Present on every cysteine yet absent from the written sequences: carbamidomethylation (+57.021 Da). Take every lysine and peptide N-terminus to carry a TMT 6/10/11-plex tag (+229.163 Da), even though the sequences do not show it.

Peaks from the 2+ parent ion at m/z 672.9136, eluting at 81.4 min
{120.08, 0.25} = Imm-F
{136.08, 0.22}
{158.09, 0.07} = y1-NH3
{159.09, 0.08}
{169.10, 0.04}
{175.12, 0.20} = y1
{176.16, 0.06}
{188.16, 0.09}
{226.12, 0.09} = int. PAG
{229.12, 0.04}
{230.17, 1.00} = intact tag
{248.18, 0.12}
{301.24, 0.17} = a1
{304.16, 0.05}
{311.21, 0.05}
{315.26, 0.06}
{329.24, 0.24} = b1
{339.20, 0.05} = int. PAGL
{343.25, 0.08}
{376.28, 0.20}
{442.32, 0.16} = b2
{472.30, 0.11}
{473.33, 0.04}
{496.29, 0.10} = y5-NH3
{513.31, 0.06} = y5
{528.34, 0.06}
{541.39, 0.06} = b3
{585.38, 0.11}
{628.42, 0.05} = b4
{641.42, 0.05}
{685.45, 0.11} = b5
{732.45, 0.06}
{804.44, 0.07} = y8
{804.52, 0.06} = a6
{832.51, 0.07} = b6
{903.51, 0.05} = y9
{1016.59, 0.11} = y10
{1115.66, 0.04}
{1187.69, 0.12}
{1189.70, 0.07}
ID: VLVSGFPAGLR
Match confidence: very high, 99%
Other candidates: n/a
Modified residues: only the fixed ones | Molecular formula: C60[13C]4H106N15[15N]O15 | Intensity explained: 63% | Bonds covered: 7 of 10 | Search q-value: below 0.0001 | Protein match: Interferon-induced 35 kDa protein homolog (Ifi35, Q9D8C4) | Residues: 135-145 | Order taken from the database: P7-L10

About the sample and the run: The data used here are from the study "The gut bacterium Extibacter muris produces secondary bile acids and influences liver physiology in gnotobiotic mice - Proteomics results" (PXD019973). The origin of the sample is Mus musculus. Experimental condition: material: liver. Protein digestion was performed with trypsin. The measurements were made on Q Exactive HF.